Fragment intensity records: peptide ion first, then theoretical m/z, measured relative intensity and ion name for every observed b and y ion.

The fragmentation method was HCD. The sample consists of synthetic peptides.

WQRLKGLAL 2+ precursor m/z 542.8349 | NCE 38
132.102[100] "y1", 203.139[96] "y2", 315.145[8] "b2", 356.716[10] "b5^2", 385.227[33] "b6^2",
441.769[18] "b7^2", 471.246[47] "b3", 477.288[14] "b8^2", 584.330[31] "b4", 712.425[65] "b5",
769.447[82] "b6", 770.525[27] "y7", 882.531[55] "b7", 898.583[41] "y8", 953.568[18] "b8"

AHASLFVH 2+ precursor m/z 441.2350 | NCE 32
156.077[100] "y1", 209.103[72] "b2", 255.145[20] "y2", 280.140[14] "b3", 367.172[5] "b4",
402.214[6] "y3", 405.716[18] "y7^2", 480.257[7] "b5", 515.298[2] "y4", 602.330[7] "y5",
627.325[10] "b6", 673.367[14] "y6", 726.393[2] "b7"

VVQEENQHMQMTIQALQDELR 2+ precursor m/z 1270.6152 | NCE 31
175.119[63] "y1", 199.144[11] "b2", 288.203[53] "y2", 327.203[32] "b3", 417.246[84] "y3",
456.245[16] "b4", 532.273[26] "y4", 585.288[21] "b5", 660.331[58] "y5", 699.331[26] "b6",
773.415[53] "y6", 827.389[47] "b7", 844.452[79] "y7", 857.424[26] "y14^2", 964.448[68] "b8",
972.511[100] "y8", 978.475[21] "y16^2", 1042.996[21] "y17^2", 1085.595[58] "y9", 1095.489[63] "b9",
1107.518[16] "y18^2", 1171.547[11] "y19^2", 1186.643[89] "y10", 1221.081[11] "y20^2", 1223.547[42] "b10",
1317.683[74] "y11", 1354.588[32] "b11", 1445.742[84] "y12", 1455.635[16] "b12", 1568.720[16] "b13",
1576.782[79] "y13", 1696.778[26] "b14", 1713.841[53] "y14", 1767.815[11] "b15"

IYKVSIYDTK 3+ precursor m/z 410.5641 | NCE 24
147.113[7] "y1", 248.160[49] "y2", 263.629[7] "y4^2", 277.155[5] "b2", 363.187[9] "y3",
477.269[25] "y8^2", 491.766[5] "b8^2", 504.318[3] "b4", 526.251[33] "y4", 558.800[100] "y9^2",
591.350[10] "b5", 639.335[7] "y5", 704.434[4] "b6", 726.367[24] "y6", 825.435[45] "y7"

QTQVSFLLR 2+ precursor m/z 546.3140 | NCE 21
175.119[10] "y1", 230.114[13] "b2", 288.203[13] "y2", 358.172[3] "b3", 401.287[17] "y3",
431.761[7] "y7^2", 457.241[7] "b4", 482.285[3] "y8^2", 548.355[23] "y4", 635.388[100] "y5",
734.456[30] "y6", 862.515[23] "y7"

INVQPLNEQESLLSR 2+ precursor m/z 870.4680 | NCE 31
175.119[2] "y1", 228.134[61] "b2", 262.151[6] "y2", 327.203[22] "b3", 375.235[4] "y3",
455.261[4] "b4", 488.319[2] "y4", 575.351[6] "y5", 643.341[15] "y11^2", 704.394[5] "y6",
832.452[9] "y7", 961.495[7] "y8", 1075.538[13] "y9", 1188.622[5] "y10", 1285.675[100] "y11",
1413.733[7] "y12", 1512.802[3] "y13"

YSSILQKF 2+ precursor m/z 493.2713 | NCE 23
166.086[28] "y1", 251.103[57] "b2", 294.181[21] "y2", 338.135[4] "b3", 368.224[2] "y6^2",
410.732[6] "b7^2", 422.240[15] "y3", 451.219[6] "b4", 535.324[47] "y4", 564.303[6] "b5",
648.408[13] "y5", 692.361[8] "b6", 735.440[100] "y6", 820.456[11] "b7", 822.472[47] "y7"

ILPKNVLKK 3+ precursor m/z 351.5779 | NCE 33
147.113[81] "y1", 227.175[21] "b2", 275.208[64] "y2", 365.253[17] "y6^2", 388.292[39] "y3",
413.779[100] "y7^2", 470.321[6] "y8^2", 487.360[20] "y4", 566.366[7] "b5", 601.403[84] "y5",
665.434[3] "b6", 729.498[59] "y6", 826.551[10] "y7"

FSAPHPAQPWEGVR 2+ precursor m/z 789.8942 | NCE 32
175.119[6] "y1", 331.209[6] "y3", 403.198[2] "b4", 520.270[4] "y9^2", 540.257[11] "b5",
588.799[7] "y10^2", 637.325[13] "y11^2", 672.844[4] "y12^2", 708.346[1] "b7", 716.360[3] "y13^2",
743.383[15] "y6", 836.405[5] "b8", 871.442[5] "y7", 942.479[6] "y8", 1039.532[100] "y9",
1176.591[8] "y10", 1248.580[1] "b11", 1273.644[8] "y11"

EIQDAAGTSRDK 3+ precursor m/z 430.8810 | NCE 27
147.113[3] "y1", 243.134[3] "b2", 303.664[3] "y5^2", 332.175[26] "y6^2", 367.693[37] "y7^2",
403.212[39] "y8^2", 460.725[100] "y9^2", 505.273[10] "y4", 524.755[69] "y10^2", 581.297[3] "y11^2",
606.321[8] "y5", 663.342[31] "y6", 734.379[16] "y7", 805.416[6] "y8", 920.443[3] "y9"

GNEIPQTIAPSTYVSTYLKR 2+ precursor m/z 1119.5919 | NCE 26
172.072[2] "b2", 175.119[3] "y1", 301.114[22] "b3", 414.198[9] "b4", 740.357[3] "b7",
767.441[2] "y6", 853.441[9] "b8", 912.996[100] "y16^2", 924.479[6] "b9", 969.538[6] "y17^2",
1034.060[2] "y18^2", 1314.705[24] "y11", 1385.742[18] "y12", 1498.826[3] "y13", 1599.874[2] "y14",
1824.985[4] "y16"

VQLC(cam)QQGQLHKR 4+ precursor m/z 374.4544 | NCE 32
175.119[41] "y1", 220.640[12] "y3^2", 228.134[100] "b2", 277.182[9] "y4^2", 303.214[35] "y2",
341.218[38] "b3", 369.722[44] "y6^2", 433.751[2] "y7^2", 440.273[57] "y3", 501.249[6] "b4",
553.357[37] "y4", 577.796[3] "y9^2", 629.308[2] "b5", 681.415[4] "y5", 738.437[8] "y6"

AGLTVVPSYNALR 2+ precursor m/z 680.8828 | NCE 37
175.119[7] "y1", 242.150[5] "b3", 343.198[7] "b4", 359.240[1] "y3", 410.719[4] "y7^2",
442.266[4] "b5", 473.283[1] "y4", 636.346[2] "y5", 723.378[5] "y6", 820.431[100] "y7",
919.500[34] "y8", 1018.568[14] "y9", 1119.616[7] "y10"

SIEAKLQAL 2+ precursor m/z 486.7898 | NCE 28
132.102[12] "y1", 201.123[45] "b2", 203.139[11] "y2", 330.166[6] "b3", 331.198[3] "y3",
401.203[3] "b4", 443.274[4] "y8^2", 444.282[3] "y4", 529.298[1] "b5", 572.377[11] "y5",
642.382[7] "b6", 643.414[26] "y6", 770.441[8] "b7", 772.456[100] "y7", 841.478[6] "b8"